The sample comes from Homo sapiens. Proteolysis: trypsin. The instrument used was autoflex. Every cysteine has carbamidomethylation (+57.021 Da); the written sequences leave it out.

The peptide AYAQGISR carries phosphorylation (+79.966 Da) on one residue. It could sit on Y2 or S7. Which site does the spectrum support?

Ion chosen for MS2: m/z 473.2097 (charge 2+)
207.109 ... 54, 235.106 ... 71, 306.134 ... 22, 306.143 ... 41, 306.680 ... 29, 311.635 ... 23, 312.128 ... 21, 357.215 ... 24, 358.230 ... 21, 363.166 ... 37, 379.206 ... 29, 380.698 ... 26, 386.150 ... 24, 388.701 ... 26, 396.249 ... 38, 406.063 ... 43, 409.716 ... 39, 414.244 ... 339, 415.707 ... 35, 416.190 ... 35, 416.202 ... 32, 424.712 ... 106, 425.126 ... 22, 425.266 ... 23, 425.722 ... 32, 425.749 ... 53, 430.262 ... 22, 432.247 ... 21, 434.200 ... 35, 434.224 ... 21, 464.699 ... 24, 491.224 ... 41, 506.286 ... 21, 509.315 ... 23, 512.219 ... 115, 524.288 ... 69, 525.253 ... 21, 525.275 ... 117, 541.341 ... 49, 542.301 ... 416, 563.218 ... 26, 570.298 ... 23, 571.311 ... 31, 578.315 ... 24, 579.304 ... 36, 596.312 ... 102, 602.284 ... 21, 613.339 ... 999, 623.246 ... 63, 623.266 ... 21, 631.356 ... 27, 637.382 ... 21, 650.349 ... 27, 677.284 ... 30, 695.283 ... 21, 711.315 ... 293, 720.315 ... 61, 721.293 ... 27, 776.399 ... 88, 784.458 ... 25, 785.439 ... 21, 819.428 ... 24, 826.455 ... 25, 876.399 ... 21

The modified residue is S7: AYAQGIS[+79.9663]R. Evidence: b2 at 235.106, y4 at 512.219 and y6 at 711.315. Fits S7. Does not fit Y2.

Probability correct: 99%
Fragment ions:
y4: 512.219
y6: 711.315
b2: 235.106
b3: 306.143
b4: 434.200
b5: 491.224
y4-98: 414.244
y5-98: 542.301
y5-17: 623.246
y5-18^2+: 311.635
y5-17^2+: 312.128
y6-98: 613.339
y7-98: 776.399
y7-98^2+: 388.701
b4-18: 416.190
a2: 207.109
precursor-17^2+: 464.699
int. YAQ: 363.166